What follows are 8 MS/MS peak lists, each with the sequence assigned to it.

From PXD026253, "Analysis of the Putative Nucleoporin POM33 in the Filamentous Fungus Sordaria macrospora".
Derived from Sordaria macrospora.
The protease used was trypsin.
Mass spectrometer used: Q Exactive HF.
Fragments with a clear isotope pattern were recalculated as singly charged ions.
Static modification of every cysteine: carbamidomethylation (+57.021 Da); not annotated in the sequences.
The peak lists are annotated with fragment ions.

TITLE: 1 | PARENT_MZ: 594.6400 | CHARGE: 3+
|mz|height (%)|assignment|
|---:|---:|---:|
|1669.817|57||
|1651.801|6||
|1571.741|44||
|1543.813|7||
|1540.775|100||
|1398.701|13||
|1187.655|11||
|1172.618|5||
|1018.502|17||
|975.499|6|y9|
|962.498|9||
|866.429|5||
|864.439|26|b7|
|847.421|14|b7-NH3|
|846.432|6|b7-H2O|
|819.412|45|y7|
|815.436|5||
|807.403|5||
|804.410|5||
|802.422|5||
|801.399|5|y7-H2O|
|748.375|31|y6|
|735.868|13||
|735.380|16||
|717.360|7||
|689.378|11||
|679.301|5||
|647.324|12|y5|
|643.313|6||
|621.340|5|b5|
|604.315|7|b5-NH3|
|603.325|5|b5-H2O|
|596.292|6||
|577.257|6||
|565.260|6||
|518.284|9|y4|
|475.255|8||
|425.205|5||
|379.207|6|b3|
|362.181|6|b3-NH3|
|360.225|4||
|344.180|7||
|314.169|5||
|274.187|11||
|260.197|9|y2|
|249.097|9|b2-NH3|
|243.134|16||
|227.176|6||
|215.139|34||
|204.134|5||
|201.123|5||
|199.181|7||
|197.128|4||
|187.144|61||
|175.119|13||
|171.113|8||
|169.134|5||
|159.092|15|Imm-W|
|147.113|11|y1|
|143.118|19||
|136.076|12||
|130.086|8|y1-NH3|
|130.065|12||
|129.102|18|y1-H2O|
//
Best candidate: QHILEWGVATEEELK (confidence 99%)

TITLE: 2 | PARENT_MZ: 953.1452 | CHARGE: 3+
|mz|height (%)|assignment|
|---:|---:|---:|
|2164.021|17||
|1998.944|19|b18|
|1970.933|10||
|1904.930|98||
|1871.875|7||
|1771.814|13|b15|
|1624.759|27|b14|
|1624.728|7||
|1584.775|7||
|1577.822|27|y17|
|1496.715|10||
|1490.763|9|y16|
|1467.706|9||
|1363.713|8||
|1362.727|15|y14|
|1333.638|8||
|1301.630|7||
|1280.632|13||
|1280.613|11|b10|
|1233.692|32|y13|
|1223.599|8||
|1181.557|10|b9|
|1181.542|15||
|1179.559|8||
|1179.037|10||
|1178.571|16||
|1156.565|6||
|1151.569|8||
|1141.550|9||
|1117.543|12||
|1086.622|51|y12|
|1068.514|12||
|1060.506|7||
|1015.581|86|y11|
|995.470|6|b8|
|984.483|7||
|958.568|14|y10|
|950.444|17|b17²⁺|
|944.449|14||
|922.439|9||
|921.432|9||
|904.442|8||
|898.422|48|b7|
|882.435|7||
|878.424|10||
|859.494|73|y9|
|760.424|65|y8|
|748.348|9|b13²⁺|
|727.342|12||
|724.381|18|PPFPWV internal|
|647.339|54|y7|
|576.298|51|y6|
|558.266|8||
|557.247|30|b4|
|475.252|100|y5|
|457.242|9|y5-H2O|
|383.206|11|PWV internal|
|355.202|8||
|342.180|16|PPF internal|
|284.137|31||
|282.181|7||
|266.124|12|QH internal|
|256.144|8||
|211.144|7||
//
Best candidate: YQHQPPFPWVSGAEFAGVVLATPSGSK (confidence 99%)

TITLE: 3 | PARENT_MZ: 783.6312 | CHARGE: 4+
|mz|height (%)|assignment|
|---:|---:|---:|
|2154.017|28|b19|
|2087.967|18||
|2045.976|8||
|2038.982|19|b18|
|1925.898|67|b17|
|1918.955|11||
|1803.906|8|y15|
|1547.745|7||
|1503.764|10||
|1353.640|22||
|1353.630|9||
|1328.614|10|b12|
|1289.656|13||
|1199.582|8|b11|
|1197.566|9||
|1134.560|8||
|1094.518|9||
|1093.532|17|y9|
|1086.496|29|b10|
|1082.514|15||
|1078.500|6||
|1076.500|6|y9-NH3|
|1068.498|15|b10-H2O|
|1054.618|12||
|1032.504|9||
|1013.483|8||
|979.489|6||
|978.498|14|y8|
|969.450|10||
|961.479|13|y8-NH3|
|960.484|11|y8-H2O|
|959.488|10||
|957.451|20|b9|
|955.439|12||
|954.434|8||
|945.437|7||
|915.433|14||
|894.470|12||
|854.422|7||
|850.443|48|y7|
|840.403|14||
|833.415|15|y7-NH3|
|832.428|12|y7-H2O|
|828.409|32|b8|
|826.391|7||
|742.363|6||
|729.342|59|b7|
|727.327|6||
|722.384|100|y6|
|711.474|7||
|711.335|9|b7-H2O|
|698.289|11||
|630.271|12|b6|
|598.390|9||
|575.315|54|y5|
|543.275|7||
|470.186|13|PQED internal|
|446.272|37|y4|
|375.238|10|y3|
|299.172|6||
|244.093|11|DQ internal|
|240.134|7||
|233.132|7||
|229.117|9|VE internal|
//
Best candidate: GEKDEAVVEEIEKPQEDIDQQFEATVR (confidence 99%)

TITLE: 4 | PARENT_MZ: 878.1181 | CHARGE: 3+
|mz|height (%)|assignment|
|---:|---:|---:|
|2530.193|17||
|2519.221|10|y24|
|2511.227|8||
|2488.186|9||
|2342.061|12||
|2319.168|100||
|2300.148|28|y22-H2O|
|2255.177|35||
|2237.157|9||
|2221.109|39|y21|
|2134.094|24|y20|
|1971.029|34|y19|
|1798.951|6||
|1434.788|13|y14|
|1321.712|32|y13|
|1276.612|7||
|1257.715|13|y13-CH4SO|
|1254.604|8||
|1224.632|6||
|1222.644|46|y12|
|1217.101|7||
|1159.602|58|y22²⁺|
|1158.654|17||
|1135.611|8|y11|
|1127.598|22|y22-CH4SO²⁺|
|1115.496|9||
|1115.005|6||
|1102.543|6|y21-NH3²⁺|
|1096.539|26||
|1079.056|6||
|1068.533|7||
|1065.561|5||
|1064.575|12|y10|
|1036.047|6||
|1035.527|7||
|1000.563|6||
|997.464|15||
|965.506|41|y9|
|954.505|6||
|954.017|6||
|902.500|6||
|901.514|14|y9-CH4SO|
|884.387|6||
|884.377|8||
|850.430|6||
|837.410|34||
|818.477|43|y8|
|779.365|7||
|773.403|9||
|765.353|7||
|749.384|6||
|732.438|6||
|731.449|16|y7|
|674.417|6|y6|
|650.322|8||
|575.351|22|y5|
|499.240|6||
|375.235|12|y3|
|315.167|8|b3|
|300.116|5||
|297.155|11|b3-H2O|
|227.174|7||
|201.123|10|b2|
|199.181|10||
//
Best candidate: LSNPSYGDLNHLVSAVM(ox)SGVTVSLR (confidence 99%)

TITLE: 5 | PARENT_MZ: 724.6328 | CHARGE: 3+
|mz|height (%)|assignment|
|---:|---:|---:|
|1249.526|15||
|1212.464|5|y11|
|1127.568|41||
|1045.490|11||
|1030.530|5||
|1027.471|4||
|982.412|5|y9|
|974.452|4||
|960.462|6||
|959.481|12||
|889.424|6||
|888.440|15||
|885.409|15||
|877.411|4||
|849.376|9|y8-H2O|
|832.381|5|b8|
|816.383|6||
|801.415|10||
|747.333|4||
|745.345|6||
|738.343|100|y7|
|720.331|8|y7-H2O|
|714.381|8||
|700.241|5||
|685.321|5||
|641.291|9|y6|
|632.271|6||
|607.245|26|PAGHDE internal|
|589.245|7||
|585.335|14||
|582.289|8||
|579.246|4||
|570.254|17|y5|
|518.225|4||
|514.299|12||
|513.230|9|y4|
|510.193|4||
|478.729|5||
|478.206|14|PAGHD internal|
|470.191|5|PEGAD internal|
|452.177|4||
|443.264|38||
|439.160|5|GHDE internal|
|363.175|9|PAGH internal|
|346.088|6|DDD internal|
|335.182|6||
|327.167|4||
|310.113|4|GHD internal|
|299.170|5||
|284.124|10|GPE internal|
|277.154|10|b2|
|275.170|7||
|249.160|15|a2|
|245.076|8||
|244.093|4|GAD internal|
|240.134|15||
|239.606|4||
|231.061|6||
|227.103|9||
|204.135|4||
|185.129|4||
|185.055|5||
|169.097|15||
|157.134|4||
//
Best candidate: LYSQGGPEGADDDEPAGHDEL (confidence 90%)

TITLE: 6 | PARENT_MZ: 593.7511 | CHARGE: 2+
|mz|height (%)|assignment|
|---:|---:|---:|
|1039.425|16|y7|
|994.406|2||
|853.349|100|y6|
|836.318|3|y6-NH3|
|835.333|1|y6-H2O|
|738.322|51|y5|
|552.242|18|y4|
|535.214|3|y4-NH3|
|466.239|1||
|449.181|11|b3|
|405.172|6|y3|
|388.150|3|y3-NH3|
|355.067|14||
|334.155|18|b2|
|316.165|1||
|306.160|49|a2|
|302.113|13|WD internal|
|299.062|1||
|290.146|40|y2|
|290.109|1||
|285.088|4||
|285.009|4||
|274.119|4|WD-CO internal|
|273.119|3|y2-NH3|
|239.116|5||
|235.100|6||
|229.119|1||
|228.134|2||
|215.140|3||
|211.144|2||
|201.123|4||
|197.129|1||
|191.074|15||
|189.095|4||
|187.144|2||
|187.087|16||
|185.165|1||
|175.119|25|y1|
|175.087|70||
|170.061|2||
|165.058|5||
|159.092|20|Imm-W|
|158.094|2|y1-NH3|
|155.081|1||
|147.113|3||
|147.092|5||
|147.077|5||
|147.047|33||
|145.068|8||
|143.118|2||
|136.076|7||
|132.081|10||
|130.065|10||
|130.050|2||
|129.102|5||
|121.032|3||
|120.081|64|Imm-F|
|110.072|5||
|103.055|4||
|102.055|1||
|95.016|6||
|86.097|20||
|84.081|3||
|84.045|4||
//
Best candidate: FWDWFDDR (confidence 99%)

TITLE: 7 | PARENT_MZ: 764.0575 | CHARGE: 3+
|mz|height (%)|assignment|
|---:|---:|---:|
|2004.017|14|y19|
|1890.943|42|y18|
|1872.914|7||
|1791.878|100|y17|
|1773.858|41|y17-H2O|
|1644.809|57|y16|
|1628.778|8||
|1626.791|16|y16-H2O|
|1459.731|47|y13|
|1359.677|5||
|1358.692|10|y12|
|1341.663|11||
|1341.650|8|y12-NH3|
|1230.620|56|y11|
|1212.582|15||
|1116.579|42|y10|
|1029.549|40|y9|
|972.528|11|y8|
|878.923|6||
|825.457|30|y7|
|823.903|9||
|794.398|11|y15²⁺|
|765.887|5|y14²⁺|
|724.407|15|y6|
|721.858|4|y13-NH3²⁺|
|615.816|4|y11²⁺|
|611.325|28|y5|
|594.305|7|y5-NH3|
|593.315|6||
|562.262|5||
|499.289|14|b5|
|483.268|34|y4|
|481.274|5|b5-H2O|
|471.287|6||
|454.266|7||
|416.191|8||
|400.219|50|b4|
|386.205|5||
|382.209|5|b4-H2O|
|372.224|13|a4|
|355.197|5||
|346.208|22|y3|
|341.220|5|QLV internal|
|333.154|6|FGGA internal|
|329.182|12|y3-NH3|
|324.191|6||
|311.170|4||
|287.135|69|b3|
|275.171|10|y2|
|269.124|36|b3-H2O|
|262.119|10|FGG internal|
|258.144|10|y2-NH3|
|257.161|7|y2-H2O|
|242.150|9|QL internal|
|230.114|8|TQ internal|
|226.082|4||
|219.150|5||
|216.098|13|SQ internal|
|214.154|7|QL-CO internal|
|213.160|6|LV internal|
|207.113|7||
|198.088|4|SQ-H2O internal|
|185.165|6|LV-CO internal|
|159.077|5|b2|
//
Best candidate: ASQLVFGGATQNSGFTIQHAQK (confidence 99%)

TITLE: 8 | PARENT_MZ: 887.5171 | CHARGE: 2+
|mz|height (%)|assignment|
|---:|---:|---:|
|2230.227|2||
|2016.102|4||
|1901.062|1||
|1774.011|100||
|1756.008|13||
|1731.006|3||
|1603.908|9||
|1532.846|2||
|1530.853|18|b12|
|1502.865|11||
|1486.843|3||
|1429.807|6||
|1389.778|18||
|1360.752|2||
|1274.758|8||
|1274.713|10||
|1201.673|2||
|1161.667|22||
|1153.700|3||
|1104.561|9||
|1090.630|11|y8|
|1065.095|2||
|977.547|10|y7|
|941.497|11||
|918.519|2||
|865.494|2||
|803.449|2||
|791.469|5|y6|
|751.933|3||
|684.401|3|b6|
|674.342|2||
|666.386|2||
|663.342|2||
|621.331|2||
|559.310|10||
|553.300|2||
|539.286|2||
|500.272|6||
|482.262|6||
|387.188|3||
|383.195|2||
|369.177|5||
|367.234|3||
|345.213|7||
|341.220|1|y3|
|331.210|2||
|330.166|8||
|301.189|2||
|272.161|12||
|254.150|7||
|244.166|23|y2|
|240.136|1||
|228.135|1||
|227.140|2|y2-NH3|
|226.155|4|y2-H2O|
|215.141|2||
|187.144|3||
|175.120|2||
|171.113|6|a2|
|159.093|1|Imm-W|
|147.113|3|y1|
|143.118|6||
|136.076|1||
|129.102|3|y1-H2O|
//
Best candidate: TPLLKMLWRFFPPK (confidence 90%)